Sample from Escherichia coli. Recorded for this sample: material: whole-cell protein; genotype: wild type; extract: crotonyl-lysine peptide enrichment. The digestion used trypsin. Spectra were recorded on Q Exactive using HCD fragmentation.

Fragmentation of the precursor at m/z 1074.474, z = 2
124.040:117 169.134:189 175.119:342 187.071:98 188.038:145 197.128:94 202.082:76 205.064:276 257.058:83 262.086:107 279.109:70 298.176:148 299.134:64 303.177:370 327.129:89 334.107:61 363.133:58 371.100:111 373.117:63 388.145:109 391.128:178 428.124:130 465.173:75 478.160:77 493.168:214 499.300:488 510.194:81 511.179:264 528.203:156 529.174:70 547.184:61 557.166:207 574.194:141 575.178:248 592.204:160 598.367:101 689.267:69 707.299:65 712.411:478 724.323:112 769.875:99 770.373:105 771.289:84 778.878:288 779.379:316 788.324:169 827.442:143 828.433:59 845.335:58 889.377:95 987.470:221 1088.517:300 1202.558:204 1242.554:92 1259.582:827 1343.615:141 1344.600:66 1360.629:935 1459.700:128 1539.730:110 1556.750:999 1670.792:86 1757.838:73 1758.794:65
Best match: GM[Oxidation]GESNPVTGNTC[Carbamidomethyl]DNVK[Crotonyl]QR
Match confidence: 99%
Modifications: oxidation on M2, carbamidomethylation on C13 and crotonylation on K17
Calculated monoisotopic mass: 2146.9372 Da
Share of listed intensity explained: 81%
Bond coverage: 17 of 18
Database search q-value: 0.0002
From protein: Outer membrane protein A (ompA, P0A911)
Residues: 299-317
Organism: Escherichia coli
Measured neutral mass: 2146.933 Da
Order taken from the database: G1-M2
Ions assigned:
124.040 117 unknown
169.134 189 PV-CO internal
175.119 342 y1
187.071 98 GE internal
188.038 145 unknown
197.128 94 PV internal
202.082 76 SN internal
205.064 276 b2
257.058 83 unknown
262.086 107 b3
279.109 70 unknown
298.176 148 PVT internal
299.134 64 SNP internal
303.177 370 y2
327.129 89 b4-CH4SO
334.107 61 M[Oxidation]GE internal
363.133 58 a4
371.100 111 unknown
373.117 63 b4-H2O
388.145 109 GESN internal
391.128 178 b4
428.124 130 unknown
465.173 75 unknown
478.160 77 b5
493.168 214 unknown
499.300 488 y3
510.194 81 unknown
511.179 264 unknown
528.203 156 b6-CH4SO
529.174 70 unknown
547.184 61 unknown
557.166 207 unknown
574.194 141 b6-H2O
575.178 248 b6-NH3
592.204 160 b6
598.367 101 y4
689.267 69 unknown
707.299 65 unknown
712.411 478 y5
724.323 112 b8-CH4SO
769.875 99 y13-H2O^2
770.373 105 y13-H2O^2 iso1
771.289 84 unknown
778.878 288 y13^2
779.379 316 y13^2 iso1
788.324 169 b8
827.442 143 y6
828.433 59 unknown
845.335 58 unknown
889.377 95 b9
987.470 221 y7
1088.517 300 y8
1202.558 204 y9
1242.554 92 y10-NH3
1259.582 827 y10
1343.615 141 unknown
1344.600 66 unknown
1360.629 935 y11
1459.700 128 y12
1539.730 110 y13-NH3
1556.750 999 y13
1670.792 86 y14
1757.838 73 y15
1758.794 65 unknown